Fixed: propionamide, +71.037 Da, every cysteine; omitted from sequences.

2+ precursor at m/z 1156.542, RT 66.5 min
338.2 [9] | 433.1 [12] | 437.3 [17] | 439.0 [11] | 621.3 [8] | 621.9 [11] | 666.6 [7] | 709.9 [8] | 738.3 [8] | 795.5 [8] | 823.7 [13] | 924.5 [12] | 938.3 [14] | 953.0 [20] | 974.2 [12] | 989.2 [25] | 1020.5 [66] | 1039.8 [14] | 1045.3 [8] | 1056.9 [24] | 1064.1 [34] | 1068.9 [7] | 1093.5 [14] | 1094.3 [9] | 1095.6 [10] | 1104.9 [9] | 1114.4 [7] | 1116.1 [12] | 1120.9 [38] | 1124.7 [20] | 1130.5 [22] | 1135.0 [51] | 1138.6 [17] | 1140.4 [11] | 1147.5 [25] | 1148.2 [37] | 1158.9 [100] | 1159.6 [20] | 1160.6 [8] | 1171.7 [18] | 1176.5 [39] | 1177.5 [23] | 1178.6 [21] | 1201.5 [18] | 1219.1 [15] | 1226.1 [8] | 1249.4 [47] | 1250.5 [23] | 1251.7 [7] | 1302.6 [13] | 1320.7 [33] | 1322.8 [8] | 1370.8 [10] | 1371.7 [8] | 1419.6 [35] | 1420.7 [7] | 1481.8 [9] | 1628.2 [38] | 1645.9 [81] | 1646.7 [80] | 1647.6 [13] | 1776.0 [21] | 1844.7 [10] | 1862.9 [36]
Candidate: CVYTEPEVAGVGLTEKDCEK
Probability: 90%
Elemental formula: C98H158N24O36S2
Monoisotopic mass: 2311.0712 Da
Matched intensity: 29%
Backbone bonds with an ion: 7 of 19
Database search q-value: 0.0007
Protein match: Dihydrolipoyl dehydrogenase (lpdA, A0A4P9CBA1)
Position in protein: 342-361
Protein's organism: Eubacterium maltosivorans
Neutral mass: 2311.069 Da
Order not shown by the fragments: C1-Y3, T4-E5, P6-E7, G10-V11, G12-D17, C18-K20
What each peak is: y15 at 1645.9; y11 at 1249.4; b17 at 1862.9; y13 at 1419.6; y12 at 1320.7; p-H2O^2+ at 1147.5; y11 iso1 at 1250.5; b11-H2O at 1201.5; b3 at 437.3; y17^2+ at 938.3; y9 at 1093.5; y15^2+ at 823.7; y12-H2O at 1302.6; y3-NH3 at 433.1; y9 iso1 at 1094.3; b9-H2O at 1045.3; y13 iso1 at 1420.7

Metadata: The biological material was derived from Eubacterium maltosivorans. Cells harvested at late exponential phase; in-stage-tip preparation with DTT reduction, acrylamide alkylation, on-tip trypsin digestion on C18 membranes; nanoLC-MS/MS on an LTQ-Orbitrap XL. Recorded for this sample: material: cells; time: late exponential phase. The peptides come from proteins digested with trypsin. Fragmentation = CID. MS2 resolution: low (0.5 m/z tolerance).